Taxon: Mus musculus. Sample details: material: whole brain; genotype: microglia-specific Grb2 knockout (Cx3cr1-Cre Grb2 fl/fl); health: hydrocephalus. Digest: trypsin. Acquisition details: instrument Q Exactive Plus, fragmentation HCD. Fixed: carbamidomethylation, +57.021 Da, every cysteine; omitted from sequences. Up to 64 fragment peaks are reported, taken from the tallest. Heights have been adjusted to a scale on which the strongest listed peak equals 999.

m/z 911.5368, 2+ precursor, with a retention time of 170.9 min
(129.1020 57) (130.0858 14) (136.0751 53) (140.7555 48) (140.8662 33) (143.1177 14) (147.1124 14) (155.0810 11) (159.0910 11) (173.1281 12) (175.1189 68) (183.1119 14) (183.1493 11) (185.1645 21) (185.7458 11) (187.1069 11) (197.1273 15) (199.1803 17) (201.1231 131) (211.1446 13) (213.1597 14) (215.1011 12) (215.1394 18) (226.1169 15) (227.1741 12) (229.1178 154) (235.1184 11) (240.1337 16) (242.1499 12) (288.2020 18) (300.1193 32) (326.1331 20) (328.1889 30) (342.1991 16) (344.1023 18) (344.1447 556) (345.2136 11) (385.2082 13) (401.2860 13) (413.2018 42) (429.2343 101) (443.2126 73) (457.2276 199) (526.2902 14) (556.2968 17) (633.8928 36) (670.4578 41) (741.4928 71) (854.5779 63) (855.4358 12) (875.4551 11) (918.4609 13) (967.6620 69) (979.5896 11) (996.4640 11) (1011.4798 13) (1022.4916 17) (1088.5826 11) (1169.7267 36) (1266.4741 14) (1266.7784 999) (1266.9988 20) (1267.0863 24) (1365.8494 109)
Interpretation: DLDIVPSDIIAGLVLLR (99%)
Calculated mass: 1821.0612 Da | Error: -1.2 ppm | Cleavages seen: 12 of 16 | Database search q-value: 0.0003 | Organism: Mus musculus | Measured neutral mass: 1821.059 Da | Order not fixed by the main ion series: D1-L2, S7-D8, G12-V14
What each peak is: 1266.7784 = y12, 344.1447 = b3, 457.2276 = b4, 229.1178 = b2, 201.1231 = a2, 1365.8494 = y13, 429.2343 = a4, 741.4928 = y7, 967.6620 = y9, 175.1189 = y1, 854.5779 = y8, 413.2018 = internal PSDI, 670.4578 = y6, 1169.7267 = y11, 633.8928 = y12^2, 300.1193 = internal PSD, 328.1889 = internal DIV, 185.1645 = internal IV-CO, 326.1331 = b3-H2O, 288.2020 = y2, 556.2968 = b5, 199.1803 = internal II-CO, 342.1991 = internal LDI, 197.1273 = internal VP, 213.1597 = internal IV, 526.2902 = internal PSDII, 401.2860 = y3, 242.1499 = internal IAG, 227.1741 = internal II